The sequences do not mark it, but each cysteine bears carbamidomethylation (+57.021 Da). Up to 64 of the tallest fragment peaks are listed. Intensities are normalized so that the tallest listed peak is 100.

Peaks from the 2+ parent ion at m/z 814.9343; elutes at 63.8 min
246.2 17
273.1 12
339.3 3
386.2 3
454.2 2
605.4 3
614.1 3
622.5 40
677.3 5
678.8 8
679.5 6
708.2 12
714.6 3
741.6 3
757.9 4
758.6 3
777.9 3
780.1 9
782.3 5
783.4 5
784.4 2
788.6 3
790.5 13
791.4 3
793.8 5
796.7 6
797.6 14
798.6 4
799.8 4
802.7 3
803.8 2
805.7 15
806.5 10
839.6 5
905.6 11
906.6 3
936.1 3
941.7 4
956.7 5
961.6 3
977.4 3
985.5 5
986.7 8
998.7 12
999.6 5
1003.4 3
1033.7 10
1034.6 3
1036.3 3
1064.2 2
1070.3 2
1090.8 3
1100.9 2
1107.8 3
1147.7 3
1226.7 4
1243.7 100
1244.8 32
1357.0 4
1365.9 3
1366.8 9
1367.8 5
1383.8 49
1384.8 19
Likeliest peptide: NSAIPLKDLTNTN[Deamidated]AR [near certain, 99%]
Theoretical neutral mass: 1627.8529 Da | Share of listed intensity explained: 66% | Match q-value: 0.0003 | Order not fixed by the main ion series: N1-S2, P5-L6, T10-N13, A14-R15
Fragment ions:
ion	m/z
y11	1243.7
b13	1383.8
y11++	622.5
y11 M+1	1244.8
b13 M+1	1384.8
y2	246.2
precursor-H2O++	805.7
y7	790.5
b3	273.1
y8	905.6
y9	1033.7
b13-NH3	1366.8
b8	839.6
y6	677.3
b13-NH3 M+1	1367.8
y12	1357.0
y11-NH3	1226.7
y7 M+1	791.4
b4	386.2
b13-H2O	1365.9
y8 M+1	906.6
y9 M+1	1034.6
y13++	714.6

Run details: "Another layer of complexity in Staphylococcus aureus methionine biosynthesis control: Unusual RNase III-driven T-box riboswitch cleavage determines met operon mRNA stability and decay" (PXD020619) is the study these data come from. The sample material stems from Staphylococcus aureus subsp. aureus str. Newman. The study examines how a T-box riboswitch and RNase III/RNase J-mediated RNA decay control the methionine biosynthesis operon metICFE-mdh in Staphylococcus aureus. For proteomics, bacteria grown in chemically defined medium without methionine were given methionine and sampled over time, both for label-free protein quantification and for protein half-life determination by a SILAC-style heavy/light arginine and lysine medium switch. Experimental condition: strain: Newman; material: cells; medium: chemically defined medium without methionine; treatment: methionine addition after methionine deprivation; dose: 10 mM methionine; time: 240 min after methionine addition; method: Orbitrap Elite, label-free. Protease for the digest: trypsin. MS/MS fragmentation: CID. Fragment masses are of low resolution, good to about 0.5 m/z.